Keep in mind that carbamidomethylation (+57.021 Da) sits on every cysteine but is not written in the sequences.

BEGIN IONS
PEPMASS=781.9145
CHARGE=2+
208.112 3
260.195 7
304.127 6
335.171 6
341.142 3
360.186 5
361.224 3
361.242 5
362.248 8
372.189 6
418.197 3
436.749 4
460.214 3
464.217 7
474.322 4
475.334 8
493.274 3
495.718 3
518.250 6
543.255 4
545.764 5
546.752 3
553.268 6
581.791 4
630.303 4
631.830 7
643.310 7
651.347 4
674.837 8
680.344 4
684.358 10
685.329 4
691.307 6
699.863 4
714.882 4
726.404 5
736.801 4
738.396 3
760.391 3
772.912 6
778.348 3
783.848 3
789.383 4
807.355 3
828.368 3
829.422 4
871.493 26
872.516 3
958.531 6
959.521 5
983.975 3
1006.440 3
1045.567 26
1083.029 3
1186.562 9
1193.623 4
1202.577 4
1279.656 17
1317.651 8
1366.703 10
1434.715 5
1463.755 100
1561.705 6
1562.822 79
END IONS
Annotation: 260.195 (y2), 361.242 (y3), 474.322 (y4), 871.493 (y7), 958.531 (y8), 1045.567 (y9), 1279.656 (y11), 1366.703 (y12), 1463.755 (y13), 518.250 (b5), 789.383 (b8), 1202.577 (b11), 631.830 (y11-NH3^2+), 674.837 (y12-H2O^2+), 643.310 (b12-H2O^2+), 699.863 (b13-H2O^2+), 772.912 (parent-H2O^2+), 1562.822 (parent)
Best hit: VPSSFSSPHYITLK
P(correct): 99%
Chemical formula: C73H111N17O21 | Theoretical neutral mass: 1561.8140 Da | Precursor mass error: +0.3 ppm | Matched intensity: 61% | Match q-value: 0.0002 | Organism: Mus musculus | Residues whose order the peaks leave open: S4-F5, H9-Y10, L13-K14

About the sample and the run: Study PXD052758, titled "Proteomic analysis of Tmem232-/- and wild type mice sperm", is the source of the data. Species: Mus musculus. Sample details: material: sperm from caudal epididymis; time: 8 weeks old; multiplexed genotypes: Tmem232 knockout and wild type. Peptides were produced with trypsin as the protease. The measurements were made on timsTOF Pro. Charge deconvolution was applied to those fragments whose charge was readable.